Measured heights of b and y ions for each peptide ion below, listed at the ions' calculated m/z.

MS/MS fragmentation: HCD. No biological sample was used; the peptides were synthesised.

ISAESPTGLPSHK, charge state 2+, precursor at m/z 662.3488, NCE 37
(147.113, 5%) = y1,(201.123, 16%) = b2
(272.160, 6%) = b3,(284.172, 19%) = y2
(370.208, 1%) = y7²⁺,(371.204, 7%) = y3
(401.203, 3%) = b4,(418.735, 13%) = y8²⁺
(462.251, 4%) = y9²⁺,(468.257, 100%) = y4
(488.235, 1%) = b5,(581.341, 6%) = y5
(585.288, 1%) = b6,(605.807, 1%) = y12²⁺
(638.362, 17%) = y6,(739.410, 14%) = y7
(743.357, 2%) = b8,(836.462, 50%) = y8
(923.495, 27%) = y9,(1052.537, 7%) = y10
(1123.574, 8%) = y11,(1210.606, 8%) = y12

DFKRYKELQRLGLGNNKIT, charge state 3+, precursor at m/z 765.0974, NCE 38
(120.066, 8%) = y1,(233.150, 19%) = y2
(263.103, 3%) = b2,(361.245, 5%) = y3
(419.732, 7%) = b6²⁺,(484.253, 12%) = b7²⁺
(540.795, 9%) = b8²⁺,(547.299, 18%) = b4
(604.825, 5%) = b9²⁺,(682.875, 33%) = b10²⁺
(739.417, 10%) = b11²⁺,(767.928, 18%) = b12²⁺
(816.457, 11%) = y8,(824.470, 18%) = b13²⁺
(838.457, 16%) = b6,(852.981, 54%) = b14²⁺
(910.002, 100%) = b15²⁺,(967.024, 83%) = b16²⁺
(1031.071, 58%) = b17²⁺,(1208.642, 4%) = b9

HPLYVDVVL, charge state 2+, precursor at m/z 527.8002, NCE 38
(132.102, 88%) = y1,(231.170, 28%) = y2
(235.119, 100%) = b2,(348.203, 17%) = b3
(511.266, 23%) = b4,(610.335, 13%) = b5
(725.362, 57%) = b6,(824.430, 11%) = b7

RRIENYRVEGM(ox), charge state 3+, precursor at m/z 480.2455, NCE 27
(157.108, 15%) = b2²⁺,(166.053, 88%) = y1
(223.075, 45%) = y2,(278.172, 67%) = b4²⁺
(335.193, 18%) = b5²⁺,(352.117, 6%) = y3
(416.725, 4%) = b6²⁺,(451.186, 4%) = y4
(494.775, 14%) = b7²⁺,(608.831, 8%) = b9²⁺
(637.342, 100%) = b10²⁺,(770.350, 9%) = y6
(884.393, 11%) = y7

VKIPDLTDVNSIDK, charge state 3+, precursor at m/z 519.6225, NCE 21
(147.113, 3%) = y1,(228.171, 16%) = b2
(262.140, 9%) = y2,(277.171, 6%) = b5²⁺
(288.653, 3%) = y5²⁺,(333.713, 16%) = b6²⁺
(338.187, 10%) = y6²⁺,(341.255, 10%) = b3
(375.224, 20%) = y3,(384.237, 38%) = b7²⁺
(395.701, 13%) = y7²⁺,(441.750, 31%) = b8²⁺
(446.225, 45%) = y8²⁺,(462.256, 14%) = y4
(491.284, 15%) = b9²⁺,(502.767, 6%) = y9²⁺
(548.306, 5%) = b10²⁺,(553.334, 27%) = b5
(576.299, 67%) = y5,(591.822, 4%) = b11²⁺
(608.806, 19%) = y11²⁺,(665.348, 21%) = y12²⁺
(666.419, 35%) = b6,(675.367, 36%) = y6
(705.877, 3%) = b13²⁺,(729.396, 11%) = y13²⁺
(767.466, 12%) = b7,(790.394, 100%) = y7
(882.493, 26%) = b8,(891.442, 33%) = y8
(981.562, 5%) = b9

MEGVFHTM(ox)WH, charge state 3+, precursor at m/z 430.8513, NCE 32
(156.077, 100%) = y1,(261.090, 2%) = b2
(342.156, 6%) = y2,(364.153, 4%) = y5²⁺
(437.687, 5%) = y6²⁺,(489.191, 2%) = y3
(515.732, 3%) = y8²⁺,(590.239, 8%) = y4
(727.298, 4%) = y5,(874.366, 3%) = y6

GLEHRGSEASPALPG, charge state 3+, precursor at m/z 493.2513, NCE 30
(171.113, 3%) = b2,(173.092, 100%) = y2
(286.176, 2%) = y3,(433.709, 1%) = b8²⁺
(469.228, 5%) = b9²⁺,(512.744, 27%) = b10²⁺
(561.270, 18%) = b11²⁺,(593.315, 1%) = b5
(596.789, 57%) = b12²⁺,(653.331, 10%) = b13²⁺
(654.321, 2%) = y13²⁺,(701.857, 1%) = b14²⁺
(866.411, 2%) = b8,(937.449, 3%) = b9
(1024.481, 9%) = b10,(1192.571, 9%) = b12